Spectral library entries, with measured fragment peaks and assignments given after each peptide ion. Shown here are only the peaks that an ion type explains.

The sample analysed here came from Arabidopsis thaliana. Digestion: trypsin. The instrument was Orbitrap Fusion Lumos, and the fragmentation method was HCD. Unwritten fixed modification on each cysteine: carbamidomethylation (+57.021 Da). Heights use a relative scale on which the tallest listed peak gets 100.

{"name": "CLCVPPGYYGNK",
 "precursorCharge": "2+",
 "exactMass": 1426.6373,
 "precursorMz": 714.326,
 "peak_list": [[129.103,5,"y1-H2O"],[133.043,18,"a1"],[136.076,5,"Y immonium"],[197.129,5,"internal VP"],[232.112,15,"internal CV-CO"],[246.128,54,"a2"],[260.108,4,"internal CV"],[274.123,28,"b2"],[434.154,53,"b3"],[448.221,3,"y8++"],[481.244,6,"y4"],[578.265,9,"internal PPGYY"],[701.334,6,"y6"],[798.380,24,"y7"],[878.413,9,"y8-NH3"],[895.432,100,"y8"],[994.504,4,"y9"]]}
Reliability: 99%